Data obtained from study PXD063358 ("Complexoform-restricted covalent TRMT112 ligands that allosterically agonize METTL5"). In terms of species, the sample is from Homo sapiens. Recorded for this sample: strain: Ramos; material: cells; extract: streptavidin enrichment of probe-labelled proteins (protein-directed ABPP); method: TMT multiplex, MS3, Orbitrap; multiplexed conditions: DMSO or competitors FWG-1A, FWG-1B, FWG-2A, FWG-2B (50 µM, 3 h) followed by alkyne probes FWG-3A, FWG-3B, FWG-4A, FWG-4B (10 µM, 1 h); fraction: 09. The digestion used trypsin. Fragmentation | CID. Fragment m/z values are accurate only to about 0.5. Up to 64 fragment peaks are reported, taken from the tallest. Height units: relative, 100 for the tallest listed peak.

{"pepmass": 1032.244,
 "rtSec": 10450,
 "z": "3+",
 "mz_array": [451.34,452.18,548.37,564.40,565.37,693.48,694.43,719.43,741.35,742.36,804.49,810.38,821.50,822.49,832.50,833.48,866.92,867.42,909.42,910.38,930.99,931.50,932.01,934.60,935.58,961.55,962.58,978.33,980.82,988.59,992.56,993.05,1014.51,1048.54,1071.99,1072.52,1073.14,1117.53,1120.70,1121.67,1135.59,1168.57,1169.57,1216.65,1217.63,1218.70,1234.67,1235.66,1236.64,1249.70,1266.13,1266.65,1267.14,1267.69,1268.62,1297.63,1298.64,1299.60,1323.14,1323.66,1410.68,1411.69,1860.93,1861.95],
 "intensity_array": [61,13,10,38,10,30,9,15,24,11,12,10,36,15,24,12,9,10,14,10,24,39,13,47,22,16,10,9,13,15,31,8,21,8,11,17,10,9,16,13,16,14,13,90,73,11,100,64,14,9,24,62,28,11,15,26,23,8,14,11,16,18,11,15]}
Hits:
* (+304.21)-EITAIESSVPC(+57.02)QLLESVLQELK(+304.21) (99%)
Chemical formula: C124[13C]14H234N28[15N]4O44S; Calculated monoisotopic mass: 3093.7128 Da; Share of listed intensity explained: 66%; Backbone bonds with an ion: 15 of 21; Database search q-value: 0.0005; Protein match: Nuclear pore complex protein Nup155 (NUP155, O75694); Protein's organism: Homo sapiens; Observed mass: 3093.710 Da; Order taken from the database: E1-A4, P10-Q12, S16-V17
Peak identities:
mz,ion
451.34,y1
452.18,y1 isotope
564.40,y2
565.37,y2 isotope
693.48,y3
694.43,y3 isotope
719.43,b4
804.49,y4-NH3 or a5
810.38,b12 2+
821.50,y4
822.49,y4 isotope
832.50,b5
833.48,b5 isotope
867.42,b13 2+
931.50,y13 2+
934.60,y5
935.58,y5 isotope
961.55,b6
962.58,b6 isotope
980.82,y14 2+
1048.54,b7
1117.53,b8-H2O
1120.70,y7
1121.67,y7 isotope
1135.59,b8
1216.65,b9-H2O
1217.63,b9-H2O isotope
1234.67,b9
1235.66,b9 isotope
1249.70,y8
1266.65,b20 2+
1860.93,y13
1861.95,y13 isotope